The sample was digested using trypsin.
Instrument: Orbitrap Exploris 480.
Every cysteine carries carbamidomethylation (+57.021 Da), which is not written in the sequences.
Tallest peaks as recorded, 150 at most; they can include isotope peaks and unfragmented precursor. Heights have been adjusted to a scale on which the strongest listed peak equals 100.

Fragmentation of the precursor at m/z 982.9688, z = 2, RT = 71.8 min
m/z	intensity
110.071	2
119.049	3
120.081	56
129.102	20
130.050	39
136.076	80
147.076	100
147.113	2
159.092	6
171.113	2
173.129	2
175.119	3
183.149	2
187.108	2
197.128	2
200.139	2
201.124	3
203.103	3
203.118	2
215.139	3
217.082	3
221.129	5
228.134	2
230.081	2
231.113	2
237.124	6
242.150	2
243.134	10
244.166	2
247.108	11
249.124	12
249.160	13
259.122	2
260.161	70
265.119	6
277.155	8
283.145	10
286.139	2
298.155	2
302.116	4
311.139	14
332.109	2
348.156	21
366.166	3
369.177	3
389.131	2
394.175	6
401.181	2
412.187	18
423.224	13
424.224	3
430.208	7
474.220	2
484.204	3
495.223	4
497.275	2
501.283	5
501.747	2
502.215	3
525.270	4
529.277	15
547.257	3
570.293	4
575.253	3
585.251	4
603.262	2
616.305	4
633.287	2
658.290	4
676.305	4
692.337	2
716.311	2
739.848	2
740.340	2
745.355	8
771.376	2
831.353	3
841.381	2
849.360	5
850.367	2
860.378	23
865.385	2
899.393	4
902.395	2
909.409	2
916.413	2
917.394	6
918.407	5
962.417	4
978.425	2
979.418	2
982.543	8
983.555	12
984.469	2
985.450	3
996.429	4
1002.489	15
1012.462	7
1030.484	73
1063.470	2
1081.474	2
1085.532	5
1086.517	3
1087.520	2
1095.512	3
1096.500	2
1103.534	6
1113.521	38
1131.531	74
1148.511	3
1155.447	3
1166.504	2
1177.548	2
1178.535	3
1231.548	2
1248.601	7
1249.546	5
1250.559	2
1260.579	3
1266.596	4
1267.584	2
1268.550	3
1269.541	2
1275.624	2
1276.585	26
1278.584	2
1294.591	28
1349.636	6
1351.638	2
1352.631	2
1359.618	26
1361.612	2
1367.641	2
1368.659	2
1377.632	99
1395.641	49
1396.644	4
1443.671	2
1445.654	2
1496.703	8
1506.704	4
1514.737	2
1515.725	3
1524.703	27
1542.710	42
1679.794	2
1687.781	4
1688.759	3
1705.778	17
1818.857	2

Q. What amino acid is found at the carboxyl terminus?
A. Glutamine (Q)

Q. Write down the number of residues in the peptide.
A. The peptide has 16 residues.

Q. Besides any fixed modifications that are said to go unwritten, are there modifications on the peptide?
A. No modifications to list.

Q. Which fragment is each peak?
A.
y1 +Q	147.076
y2 +L	260.161
y3 +Y	423.224
y4 +F	570.293
y11	1349.636
b3 +KWD	430.208
b4 +V	529.277
b5 +S	616.305
b6 +E	745.355
b7 +D	860.378
b8 +G	917.394
b9 +L	1030.484
b10 +T	1131.531
b11 +Y	1294.591
b12 +T	1395.641
b13 +F	1542.710
b14 +Y	1705.778
b15 +L	1818.857
y1-NH3	130.050
y2-H2O	242.150
y2-NH3	243.134
b2-NH3	298.155
b8-H2O	899.393
b10-H2O	1113.521
b11-H2O	1276.585
b12-H2O	1377.632
b13-H2O	1524.703
b14-NH3	1688.759
a4	501.283
a9	1002.489
a10	1103.534
a11	1266.596
a12	1367.641
internal GL	171.113
internal VS	187.108
internal LT-H2O	197.128
internal LT	215.139
internal SE	217.082
internal TF-CO	221.129
internal TF-H2O	231.113
internal TY-CO	237.124
internal TY-H2O	247.108
internal TF	249.124
internal YL-CO	249.160
internal TY	265.119
internal YL	277.155
internal FY-CO	283.145
internal DGL	286.139
internal WD	302.116
internal FY	311.139
internal SED	332.109
internal TYT-H2O	348.156
internal TYT	366.166
internal SEDG	389.131
internal YTF-H2O	394.175
internal WDV	401.181
internal YTF	412.187
internal FYL	424.224
internal TFYL	525.270
internal YTFY	575.253
F immonium	120.081
Y immonium	136.076
W immonium	159.092
b12 M+1	1396.644

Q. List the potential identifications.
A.
1) KWDVSEDGLTYTFYLQ | firm

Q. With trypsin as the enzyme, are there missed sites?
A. 1 skipped, after K1.